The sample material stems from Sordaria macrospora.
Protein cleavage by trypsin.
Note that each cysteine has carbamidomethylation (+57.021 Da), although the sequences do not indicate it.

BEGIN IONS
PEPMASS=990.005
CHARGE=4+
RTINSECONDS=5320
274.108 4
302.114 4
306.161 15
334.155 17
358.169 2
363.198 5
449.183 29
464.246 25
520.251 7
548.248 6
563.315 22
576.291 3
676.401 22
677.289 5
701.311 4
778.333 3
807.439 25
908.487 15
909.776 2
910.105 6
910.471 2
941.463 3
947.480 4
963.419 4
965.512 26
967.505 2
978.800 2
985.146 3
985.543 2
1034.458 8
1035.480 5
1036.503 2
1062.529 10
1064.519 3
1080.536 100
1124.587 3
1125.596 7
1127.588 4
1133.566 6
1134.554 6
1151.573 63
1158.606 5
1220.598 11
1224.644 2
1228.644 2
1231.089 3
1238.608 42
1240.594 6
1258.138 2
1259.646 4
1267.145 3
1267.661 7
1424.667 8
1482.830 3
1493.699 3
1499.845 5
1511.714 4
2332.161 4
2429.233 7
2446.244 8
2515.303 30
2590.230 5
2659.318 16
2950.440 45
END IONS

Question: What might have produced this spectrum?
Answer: FWDVETGQAPIALKHPDIVQSLSWSAN[Deamidated]GTMLVTTSR, probability 99%

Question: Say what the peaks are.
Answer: 363.198 is y3 +TSR, 464.246 is y4 +T, 563.315 is y5 +V, 676.401 is y6 +L, 807.439 is y7 +M, 908.487 is y8 +T, 965.512 is y9 +G, 1080.536 is y10 +N[Deamidated], 1151.573 is y11 +A, 576.291 is y11++, 1238.608 is y12 +S, 1511.714 is y14 +SW, 334.155 is b2 +FW, 449.183 is b3 +D, 548.248 is b4 +V, 677.289 is b5 +E, 778.333 is b6 +T, 963.419 is b8 +GQ, 1034.458 is b9 +A, 1062.529 is y10-H2O, 1133.566 is y11-H2O, 1134.554 is y11-NH3, 1220.598 is y12-H2O, 1493.699 is y14-H2O, 2429.233 is b22-NH3, 2515.303 is b23-H2O, 306.161 is a2, 520.251 is a4, 302.114 is internal WD, 358.169 is internal TGQA

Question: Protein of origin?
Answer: Coronin (SMACR_02227, A0A8S8ZN49), residues 164 to 199.

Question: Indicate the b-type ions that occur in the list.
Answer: b2, b3, b4, b5, b6, b8 and b9.

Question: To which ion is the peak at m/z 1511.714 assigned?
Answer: The identity of the m/z 1511.714 peak is y14: the last 14 residues (SWSANGTMLVTTSR), charge 1+.

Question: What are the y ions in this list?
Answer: y3, y4, y5, y6, y7, y8, y9, y10, y11, y12 and y14.